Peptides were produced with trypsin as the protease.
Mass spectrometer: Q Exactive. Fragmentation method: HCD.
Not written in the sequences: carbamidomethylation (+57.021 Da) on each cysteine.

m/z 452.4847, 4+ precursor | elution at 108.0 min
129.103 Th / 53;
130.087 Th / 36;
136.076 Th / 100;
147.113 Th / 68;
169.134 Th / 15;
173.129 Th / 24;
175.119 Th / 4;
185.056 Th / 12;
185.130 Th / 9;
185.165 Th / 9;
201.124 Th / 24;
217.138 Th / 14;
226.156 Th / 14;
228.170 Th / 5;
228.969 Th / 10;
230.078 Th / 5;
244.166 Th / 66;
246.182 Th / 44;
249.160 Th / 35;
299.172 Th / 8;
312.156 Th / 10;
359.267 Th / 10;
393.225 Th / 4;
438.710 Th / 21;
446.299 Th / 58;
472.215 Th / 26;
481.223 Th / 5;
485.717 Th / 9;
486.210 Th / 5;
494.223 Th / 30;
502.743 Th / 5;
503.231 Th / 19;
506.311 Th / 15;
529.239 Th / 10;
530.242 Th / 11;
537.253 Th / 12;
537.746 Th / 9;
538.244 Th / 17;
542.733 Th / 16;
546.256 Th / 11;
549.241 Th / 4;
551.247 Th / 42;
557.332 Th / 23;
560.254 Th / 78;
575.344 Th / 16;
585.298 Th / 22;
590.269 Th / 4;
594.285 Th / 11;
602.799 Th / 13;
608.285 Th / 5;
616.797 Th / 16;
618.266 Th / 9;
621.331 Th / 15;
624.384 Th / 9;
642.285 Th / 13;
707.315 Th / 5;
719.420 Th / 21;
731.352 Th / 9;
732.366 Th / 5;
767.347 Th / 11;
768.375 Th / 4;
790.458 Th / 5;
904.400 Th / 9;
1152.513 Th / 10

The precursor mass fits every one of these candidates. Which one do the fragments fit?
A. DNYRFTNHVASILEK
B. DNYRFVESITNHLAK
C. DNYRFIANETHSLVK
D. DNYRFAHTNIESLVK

D fits best. Count the b and y ions that match: 3 for A, 3 for B, 6 for C and 12 for D.

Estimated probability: 99%
Matched peaks: 147.113 is y1, 246.182 is y2, 359.267 is y3, 446.299 is y4, 575.344 is y5, 230.078 is b2, 549.241 is b4, 767.347 is b6, 904.400 is b7, 503.231 is b8++, 560.254 is b9++, 616.797 is b10++, 129.103 is y1-H2O, 130.087 is y1-NH3, 228.170 is y2-H2O, 557.332 is y5-H2O, 393.225 is y7-NH3++, 621.331 is y11-NH3++, 494.223 is b8-H2O++, 551.247 is b9-H2O++, 608.285 is b10-NH3++, 173.129 is SL-CO internal, 201.124 is SL internal, 136.076 is Y immonium